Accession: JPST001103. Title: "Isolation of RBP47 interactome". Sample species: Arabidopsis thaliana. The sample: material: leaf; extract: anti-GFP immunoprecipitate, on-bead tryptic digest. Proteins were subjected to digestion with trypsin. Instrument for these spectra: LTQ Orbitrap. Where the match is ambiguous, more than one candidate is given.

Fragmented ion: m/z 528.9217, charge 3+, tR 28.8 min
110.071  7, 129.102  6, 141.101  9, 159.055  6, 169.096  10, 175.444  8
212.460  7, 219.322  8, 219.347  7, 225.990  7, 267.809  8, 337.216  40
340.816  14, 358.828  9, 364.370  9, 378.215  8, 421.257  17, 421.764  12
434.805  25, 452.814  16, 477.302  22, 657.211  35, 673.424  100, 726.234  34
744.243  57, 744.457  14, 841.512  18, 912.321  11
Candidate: HDDSSDSPAPVTTKK
Chance of being right: 0.90
Modifications: none
Molecular formula: C65H105N19O27
Calculated mass: 1583.7427 Da
Cleavages seen: 5 of 14
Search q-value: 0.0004
Annotated peaks:
477.30	y4
673.42	y6
337.22	y6++
744.46	y7
841.51	y8
421.26	y8++
657.21	b6
744.24	b7
912.32	b9
129.10	y1-H2O
726.23	b7-H2O
141.10	int(PA-CO)
169.10	int(PA)
110.07	immonium H